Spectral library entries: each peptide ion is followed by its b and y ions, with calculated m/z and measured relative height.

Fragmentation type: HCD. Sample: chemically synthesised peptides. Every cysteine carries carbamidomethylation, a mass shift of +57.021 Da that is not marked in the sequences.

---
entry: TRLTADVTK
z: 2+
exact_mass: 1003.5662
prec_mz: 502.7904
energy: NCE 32
ms2:
- [147.113, 39, "y1"]
- [248.160, 37, "y2"]
- [329.680, 4, "b6^2+"]
- [347.229, 18, "y3"]
- [379.214, 1, "b7^2+"]
- [429.738, 5, "b8^2+"]
- [462.256, 2, "y4"]
- [472.288, 2, "b4"]
- [543.325, 3, "b5"]
- [634.341, 2, "y6"]
- [658.352, 100, "b6"]
- [747.425, 3, "y7"]
- [757.420, 38, "b7"]
- [858.468, 18, "b8"]

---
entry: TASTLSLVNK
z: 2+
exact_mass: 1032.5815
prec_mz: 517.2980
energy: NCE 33
ms2:
- [147.113, 13, "y1"]
- [173.092, 94, "b2"]
- [260.124, 10, "b3"]
- [261.156, 58, "y2"]
- [360.224, 35, "y3"]
- [473.308, 19, "y4"]
- [560.340, 67, "y5"]
- [673.424, 42, "y6"]
- [773.440, 4, "b8"]
- [774.472, 29, "y7"]
- [861.504, 100, "y8"]
- [932.541, 8, "y9"]

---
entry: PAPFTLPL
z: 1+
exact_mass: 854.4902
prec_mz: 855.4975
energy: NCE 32
ms2:
- [169.097, 50, "b2"]
- [229.155, 78, "y2"]
- [266.150, 35, "b3"]
- [342.239, 19, "y3"]
- [514.266, 85, "b5"]
- [627.350, 100, "b6"]
- [687.408, 48, "y6"]
- [724.403, 4, "b7"]

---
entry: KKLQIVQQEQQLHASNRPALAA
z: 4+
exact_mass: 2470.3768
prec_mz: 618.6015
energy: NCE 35
ms2:
- [129.102, 52, "b2^2+"]
- [161.092, 22, "y2"]
- [249.674, 2, "b4^2+"]
- [257.197, 25, "b2"]
- [306.216, 20, "b5^2+"]
- [355.750, 12, "b6^2+"]
- [419.779, 8, "b7^2+"]
- [442.266, 15, "y5"]
- [483.808, 3, "b8^2+"]
- [498.340, 41, "b4"]
- [504.273, 38, "y10^2+"]
- [548.330, 6, "b9^2+"]
- [560.815, 11, "y11^2+"]
- [598.367, 10, "y6"]
- [611.424, 77, "b5"]
- [624.844, 9, "y12^2+"]
- [625.346, 2, "b16^3+"]
- [688.873, 22, "y13^2+"]
- [710.492, 31, "b6"]
- [712.410, 17, "y7"]
- [733.410, 6, "b19^3+"]
- [753.395, 54, "y14^2+"]
- [771.105, 5, "b20^3+"]
- [799.442, 79, "y8"]
- [817.424, 45, "y15^2+"]
- [838.551, 9, "b7"]
- [870.479, 100, "y9"]
- [881.453, 28, "y16^2+"]
- [930.987, 10, "y17^2+"]
- [1007.538, 85, "y10"]
- [1120.622, 25, "y11"]
- [1248.681, 12, "y12"]
- [1376.739, 3, "y13"]

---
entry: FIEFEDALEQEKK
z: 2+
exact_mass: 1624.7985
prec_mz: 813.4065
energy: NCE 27
ms2:
- [147.113, 14, "y1"]
- [261.160, 75, "b2"]
- [275.208, 21, "y2"]
- [390.202, 55, "b3"]
- [404.250, 8, "y3"]
- [532.309, 16, "y4"]
- [537.271, 11, "b4"]
- [618.809, 25, "y10^2+"]
- [661.352, 26, "y5"]
- [666.313, 5, "b5"]
- [683.330, 78, "y11^2+"]
- [739.872, 28, "y12^2+"]
- [774.436, 21, "y6"]
- [781.340, 10, "b6"]
- [845.473, 33, "y7"]
- [852.377, 7, "b7"]
- [960.500, 50, "y8"]
- [965.461, 10, "b8"]
- [1089.542, 51, "y9"]
- [1222.563, 4, "b10"]
- [1236.611, 75, "y10"]
- [1351.605, 7, "b11"]
- [1365.653, 100, "y11"]
- [1478.737, 3, "y12"]
- [1479.700, 4, "b12"]

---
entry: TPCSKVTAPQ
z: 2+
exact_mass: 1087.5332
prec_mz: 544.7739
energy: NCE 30
ms2:
- [147.076, 10, "y1"]
- [199.108, 7, "b2"]
- [244.129, 100, "y2"]
- [315.166, 7, "y3"]
- [445.724, 4, "y8^2+"]
- [471.739, 4, "b9^2+"]
- [494.250, 37, "y9^2+"]
- [673.334, 7, "b6"]
- [730.409, 7, "y7"]
- [774.381, 5, "b7"]
- [845.419, 30, "b8"]
- [890.440, 9, "y8"]

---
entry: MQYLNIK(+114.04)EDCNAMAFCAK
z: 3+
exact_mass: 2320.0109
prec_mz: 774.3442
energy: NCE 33
ms2:
- [147.113, 23, "y1"]
- [218.150, 21, "y2"]
- [260.106, 100, "b2"]
- [378.181, 44, "y3"]
- [423.170, 32, "b3"]
- [525.249, 47, "y4"]
- [536.254, 6, "b4"]
- [596.286, 62, "y5"]
- [727.327, 60, "y6"]
- [763.381, 8, "b6"]
- [779.826, 16, "y12^2+"]
- [798.364, 36, "y7"]
- [836.368, 8, "y13^2+"]
- [912.407, 15, "y8"]
- [1072.437, 25, "y9"]
- [1187.464, 30, "y10"]
- [1316.507, 41, "y11"]
- [1558.645, 14, "y12"]

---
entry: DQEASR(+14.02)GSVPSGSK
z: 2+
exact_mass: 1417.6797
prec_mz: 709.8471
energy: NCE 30
ms2:
- [147.113, 13, "y1"]
- [234.145, 14, "y2"]
- [244.093, 8, "b2"]
- [291.166, 17, "y3"]
- [373.135, 4, "b3"]
- [378.198, 5, "y4"]
- [423.191, 1, "b8^2+"]
- [444.173, 2, "b4"]
- [475.251, 100, "y5"]
- [488.265, 1, "y10^2+"]
- [521.252, 3, "b10^2+"]
- [523.783, 12, "y11^2+"]
- [574.320, 4, "y6"]
- [588.304, 6, "y12^2+"]
- [636.794, 2, "b13^2+"]
- [652.334, 66, "y13^2+"]
- [661.352, 1, "y7"]
- [701.321, 46, "b6"]
- [718.373, 9, "y8"]
- [845.375, 8, "b8"]
- [944.443, 99, "b9"]
- [975.522, 4, "y10"]
- [1041.496, 1, "b10"]
- [1046.559, 5, "y11"]
- [1128.528, 12, "b11"]
- [1175.601, 6, "y12"]
- [1185.549, 13, "b12"]
- [1272.582, 14, "b13"]

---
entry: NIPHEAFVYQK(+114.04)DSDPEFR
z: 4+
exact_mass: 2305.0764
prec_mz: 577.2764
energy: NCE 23
ms2:
- [228.134, 11, "b2"]
- [274.645, 11, "y4^2+"]
- [322.187, 3, "y2"]
- [331.666, 1, "b6^2+"]
- [332.158, 1, "y5^2+"]
- [405.201, 2, "b7^2+"]
- [451.230, 1, "y3"]
- [454.735, 2, "b8^2+"]
- [466.881, 4, "y10^3+"]
- [548.283, 17, "y4"]
- [554.257, 7, "y8^2+"]
- [618.286, 8, "y9^2+"]
- [619.292, 1, "b15^3+"]
- [661.306, 3, "y15^3+"]
- [662.326, 5, "b6"]
- [663.310, 3, "y5"]
- [693.657, 100, "y16^3+"]
- [699.818, 24, "y10^2+"]
- [731.352, 3, "y17^3+"]
- [749.352, 5, "y11^2+"]
- [750.342, 4, "y6"]
- [809.394, 8, "b7"]
- [822.886, 3, "y12^2+"]
- [865.369, 4, "y7"]
- [879.908, 4, "b14^2+"]
- [908.462, 5, "b8"]
- [922.926, 3, "y14^2+"]
- [1107.506, 2, "y8"]

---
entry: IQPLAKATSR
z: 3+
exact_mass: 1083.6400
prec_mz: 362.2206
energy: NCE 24
ms2:
- [175.119, 2, "y1"]
- [242.150, 13, "b2"]
- [281.669, 2, "y5^2+"]
- [317.188, 4, "y6^2+"]
- [363.199, 4, "y3"]
- [373.730, 7, "y7^2+"]
- [422.256, 100, "y8^2+"]
- [434.236, 12, "y4"]
- [562.331, 9, "y5"]
- [633.368, 26, "y6"]
- [746.452, 7, "y7"]

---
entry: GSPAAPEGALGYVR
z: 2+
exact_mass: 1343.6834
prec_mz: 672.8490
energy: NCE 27
ms2:
- [242.114, 3, "b3"]
- [313.151, 9, "b4"]
- [384.188, 23, "b5"]
- [481.259, 16, "y9^2+"]
- [494.272, 3, "y4"]
- [516.777, 8, "y10^2+"]
- [600.822, 37, "y12^2+"]
- [607.356, 2, "y5"]
- [678.393, 1, "y6"]
- [735.415, 7, "y7"]
- [864.457, 3, "y8"]
- [961.510, 100, "y9"]
- [1032.547, 14, "y10"]
- [1103.584, 5, "y11"]
- [1200.637, 1, "y12"]